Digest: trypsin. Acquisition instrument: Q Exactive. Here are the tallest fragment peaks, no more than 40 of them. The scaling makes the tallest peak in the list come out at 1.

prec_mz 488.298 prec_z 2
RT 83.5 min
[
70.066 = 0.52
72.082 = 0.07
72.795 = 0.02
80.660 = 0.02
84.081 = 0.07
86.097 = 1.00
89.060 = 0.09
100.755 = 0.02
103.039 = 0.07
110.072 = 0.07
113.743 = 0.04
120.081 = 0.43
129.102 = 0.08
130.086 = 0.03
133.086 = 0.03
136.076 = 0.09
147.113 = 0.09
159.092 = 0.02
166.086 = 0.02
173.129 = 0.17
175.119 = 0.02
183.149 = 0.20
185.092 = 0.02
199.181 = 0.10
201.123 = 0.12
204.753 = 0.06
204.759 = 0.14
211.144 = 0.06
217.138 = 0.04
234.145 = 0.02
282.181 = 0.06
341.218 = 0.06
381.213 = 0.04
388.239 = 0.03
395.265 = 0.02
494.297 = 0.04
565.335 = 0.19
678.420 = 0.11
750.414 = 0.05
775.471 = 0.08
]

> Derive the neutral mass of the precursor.
The neutral mass is 974.581 Da, from (m/z − 1.00728) × 2.

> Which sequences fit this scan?
ISPLALFSK
Certainty: 0.99
Alternative assignments: none in contention

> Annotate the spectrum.
147.113 -> y1 | 234.145 -> y2 | 381.213 -> y3 | 494.297 -> y4 | 565.335 -> y5 | 678.420 -> y6 | 775.471 -> y7 | 388.239 -> y7++ | 201.123 -> b2 | 129.102 -> y1-H2O | 130.086 -> y1-NH3 | 173.129 -> a2 | 183.149 -> internal PL-CO | 185.092 -> internal SP | 211.144 -> internal PL | 282.181 -> internal PLA | 395.265 -> internal PLAL | 70.066 -> P immonium | 84.081 -> K-NH3 immonium | 86.097 -> L/I immonium | 120.081 -> F immonium

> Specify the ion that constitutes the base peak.
m/z 86.097 = L/I immonium; the immonium ion of leucine or isoleucine.